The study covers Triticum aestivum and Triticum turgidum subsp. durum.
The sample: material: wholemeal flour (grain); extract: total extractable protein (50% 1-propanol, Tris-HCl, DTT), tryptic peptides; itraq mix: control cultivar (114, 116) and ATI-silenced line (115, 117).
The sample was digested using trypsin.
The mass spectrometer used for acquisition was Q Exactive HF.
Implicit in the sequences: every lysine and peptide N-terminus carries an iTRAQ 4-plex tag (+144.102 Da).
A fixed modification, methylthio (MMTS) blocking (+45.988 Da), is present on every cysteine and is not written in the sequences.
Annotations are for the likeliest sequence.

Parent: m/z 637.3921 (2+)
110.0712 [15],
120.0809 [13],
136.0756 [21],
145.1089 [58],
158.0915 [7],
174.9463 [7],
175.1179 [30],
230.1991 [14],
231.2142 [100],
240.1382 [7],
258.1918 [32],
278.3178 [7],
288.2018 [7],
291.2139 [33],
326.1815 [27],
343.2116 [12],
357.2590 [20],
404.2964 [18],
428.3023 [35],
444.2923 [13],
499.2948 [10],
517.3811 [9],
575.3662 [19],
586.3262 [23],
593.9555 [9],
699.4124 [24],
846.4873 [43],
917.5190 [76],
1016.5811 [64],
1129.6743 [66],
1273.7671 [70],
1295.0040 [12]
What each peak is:
Imm-F 120.08
cleaved tag 145.11
y1-NH3 158.09
y1 175.12
a1 230.20
b1 258.19
y3-NH3 326.18
y3 343.21
b2 357.26
b3 428.30
y5 499.29
b4 575.37
y6 586.33
y7 699.41
y8 846.49
y9 917.52
y10 1016.58
prec 1273.77
Proposed peptide: LVAFISGVPAR [0.99]
Chemical formula: C57[13C]3H100N15[15N]O14; Mass error: +1.6 ppm; Backbone bonds with an ion: 8 of 10; Measured neutral mass: 1272.770 Da